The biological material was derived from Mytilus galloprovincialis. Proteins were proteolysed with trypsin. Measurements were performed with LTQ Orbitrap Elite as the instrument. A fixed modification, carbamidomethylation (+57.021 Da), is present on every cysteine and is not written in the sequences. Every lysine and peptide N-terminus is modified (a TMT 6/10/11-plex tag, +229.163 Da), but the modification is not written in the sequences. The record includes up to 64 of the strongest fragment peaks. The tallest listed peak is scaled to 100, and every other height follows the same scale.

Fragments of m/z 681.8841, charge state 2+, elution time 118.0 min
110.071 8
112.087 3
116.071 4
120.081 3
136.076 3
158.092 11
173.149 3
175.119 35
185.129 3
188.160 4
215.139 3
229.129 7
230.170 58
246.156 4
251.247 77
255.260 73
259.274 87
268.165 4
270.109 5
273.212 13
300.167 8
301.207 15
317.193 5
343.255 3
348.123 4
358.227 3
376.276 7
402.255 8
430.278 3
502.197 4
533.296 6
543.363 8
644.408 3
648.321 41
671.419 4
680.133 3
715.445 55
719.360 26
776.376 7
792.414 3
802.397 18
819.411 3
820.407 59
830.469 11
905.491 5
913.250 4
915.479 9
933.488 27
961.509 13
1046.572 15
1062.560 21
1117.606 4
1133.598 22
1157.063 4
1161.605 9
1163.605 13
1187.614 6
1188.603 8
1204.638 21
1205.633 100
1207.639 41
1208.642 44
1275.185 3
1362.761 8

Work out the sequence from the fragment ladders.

At charge 2+, a precursor m/z of 681.8841 gives a neutral mass of 1361.754 Da.

Series: y; read from: C-terminus; start: water plus a proton (19.018):
y1 175.119: +156.101 = R
y2 246.156: +71.037 = A
y3 317.193: +71.037 = A
y4 430.278: +113.085 = L/I
y5 543.363: +113.085 = L/I
y6 644.408: +101.045 = T
y7 715.445: +71.037 = A
y8 830.469: +115.024 = D
y9 961.509: +131.040 = M
y10 1062.560: +101.051 = T
The whole peptide (MH+) lies 300.20 above the last y ion, matching A with the terminal +229.16

Beginning at a proton (1.007), read the b ions from the N-terminus:
b1 301.207: +300.200 = A with the terminal +229.16
b2 402.255: +101.048 = T
b3 533.296: +131.041 = M
b4 648.321: +115.025 = D
b5 719.360: +71.039 = A
b6 820.407: +101.047 = T
b7 933.488: +113.081 = L/I
b8 1046.572: +113.084 = L/I
b9 1117.606: +71.034 = A
Interval from the last b ion to the full peptide (MH+ less H2O): 227.14 = possibly A + R, or L/I + N, or Q + V (order not shown)

The assignment is ATMDATLLAAR, and calculation gives its mass as 1361.754 Da. The steps do not tell L from I, so the letters chosen there are not shown by the ladders.

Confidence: confident
Assignments: immonium R-NH3 at 112.09, y(1)-NH3 at 158.09, y(1) at 175.12, y(2)-NH3 at 229.13, intact tag at 230.17, y(2) at 246.16, a(1) at 273.21, y(3)-NH3 at 300.17, b(1) at 301.21, y(3) at 317.19, internal TMD at 348.12, y(7) 2+ at 358.23, b(2) at 402.26, y(4) at 430.28, b(3) at 533.30, y(5) at 543.36, y(6) at 644.41, b(4) at 648.32, y(7) at 715.45, b(5) at 719.36, a(6) at 792.41, b(6)-H2O at 802.40, b(6) at 820.41, y(8) at 830.47, a(7) at 905.49, b(7)-H2O at 915.48, b(7) at 933.49, y(9) at 961.51, b(8) at 1046.57, y(10) at 1062.56, b(9) at 1117.61, parent at 1362.76